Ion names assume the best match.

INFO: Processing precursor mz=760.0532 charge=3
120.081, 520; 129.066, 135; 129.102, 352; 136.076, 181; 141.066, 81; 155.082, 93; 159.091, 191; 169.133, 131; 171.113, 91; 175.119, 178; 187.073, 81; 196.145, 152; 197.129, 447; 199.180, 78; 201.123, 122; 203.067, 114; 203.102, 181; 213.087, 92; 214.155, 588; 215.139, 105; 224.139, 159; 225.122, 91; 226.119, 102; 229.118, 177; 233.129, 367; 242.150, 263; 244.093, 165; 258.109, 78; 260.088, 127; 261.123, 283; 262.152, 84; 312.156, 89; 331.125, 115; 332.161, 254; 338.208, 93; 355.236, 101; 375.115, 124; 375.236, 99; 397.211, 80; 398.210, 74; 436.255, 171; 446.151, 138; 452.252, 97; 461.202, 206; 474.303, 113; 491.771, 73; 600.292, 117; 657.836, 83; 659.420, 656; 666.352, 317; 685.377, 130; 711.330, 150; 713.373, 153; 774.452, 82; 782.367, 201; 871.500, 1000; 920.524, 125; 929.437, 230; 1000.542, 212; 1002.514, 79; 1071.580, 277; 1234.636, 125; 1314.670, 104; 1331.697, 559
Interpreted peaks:
- y1 +R, 175.119
- y2 +S, 262.152
- y3 +I, 375.236
- y4 +V, 474.303
- y6 +GK, 659.420
- y7 +D, 774.452
- y8 +P, 871.500
- y8++, 436.255
- y9 +E, 1000.542
- y10 +A, 1071.580
- y11 +Y, 1234.636
- y12 +P, 1331.697
- y12++, 666.352
- b2 +QL, 242.150
- b3 +I, 355.236
- y9-H2O++, 491.771
- y12-NH3, 1314.670
- y12-NH3++, 657.836
- b2-H2O, 224.139
- b2-NH3, 225.122
- b3-NH3, 338.208
- b4-H2O, 452.252
- b7-H2O, 711.330
- b8-H2O, 782.367
- b9-H2O, 929.437
- a2, 214.155
- int DA, 187.073
- int IS, 201.123
- int DS, 203.067
- int PD, 213.087
- int ID, 229.118
- int PY-CO, 233.129
- int GDA, 244.093
- int DSG, 260.088
- int PY, 261.123
- int SGDA, 331.125
- int PYA, 332.161
- int DSGD, 375.115
- int PYAE, 461.202
- imm(F), 120.081
- imm(Y), 136.076
Suggested sequence: QLIDSGDAFPYAEPDGKVISR, 99%
Mods: none | Formula: C101H156N26O34 | Monoisotopic mass: 2277.1277 Da | Precursor mass error: +4.4 ppm | Matched intensity: 74% | Backbone bonds with an ion: 13 of 20 | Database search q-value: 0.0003

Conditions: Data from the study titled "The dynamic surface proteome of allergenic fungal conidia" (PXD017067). Digestion protease: trypsin. Note that the instrument was Q Exactive.